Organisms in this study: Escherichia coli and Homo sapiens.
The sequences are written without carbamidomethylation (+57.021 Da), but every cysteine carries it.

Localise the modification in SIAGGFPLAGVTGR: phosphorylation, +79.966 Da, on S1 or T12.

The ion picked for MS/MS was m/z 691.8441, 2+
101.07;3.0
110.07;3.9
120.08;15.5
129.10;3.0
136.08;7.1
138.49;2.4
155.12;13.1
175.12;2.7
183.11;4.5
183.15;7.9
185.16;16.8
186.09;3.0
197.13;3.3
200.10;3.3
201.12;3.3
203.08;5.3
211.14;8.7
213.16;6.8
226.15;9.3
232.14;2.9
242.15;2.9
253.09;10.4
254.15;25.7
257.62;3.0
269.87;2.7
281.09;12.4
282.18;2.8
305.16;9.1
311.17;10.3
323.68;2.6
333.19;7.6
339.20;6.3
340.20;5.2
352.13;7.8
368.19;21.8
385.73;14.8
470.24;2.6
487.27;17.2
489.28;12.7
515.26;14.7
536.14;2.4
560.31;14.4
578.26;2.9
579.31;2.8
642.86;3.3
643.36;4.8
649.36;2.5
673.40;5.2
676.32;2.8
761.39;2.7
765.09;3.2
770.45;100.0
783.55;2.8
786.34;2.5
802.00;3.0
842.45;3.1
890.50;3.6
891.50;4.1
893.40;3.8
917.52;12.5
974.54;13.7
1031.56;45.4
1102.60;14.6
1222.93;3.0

It is S1, and not T12, that fits y8^2+ at 385.73, y8 at 770.45 and y11 at 1031.56. The modification is on S1: S[Phospho]IAGGFPLAGVTGR.

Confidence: 0.99
Peak labels:
mz,ion
175.12,y1
232.14,y2
333.19,y3
489.28,y5
560.31,y6
673.40,y7
770.45,y8
385.73,y8^2+
917.52,y9
974.54,y10
1031.56,y11
1102.60,y12
281.09,b2
352.13,b3
183.11,b2-H3PO4
254.15,b3-H3PO4
311.17,b4-H3PO4
368.19,b5-H3PO4
515.26,b6-H3PO4
253.09,a2
642.86,prec-H3PO4^2+
183.15,internal PL-CO
186.09,internal AGG
201.12,internal VT
211.14,internal PL
242.15,internal IAG
282.18,internal PLA
339.20,internal PLAG
120.08,imm(F)
643.36,prec-H3PO4^2+ M+1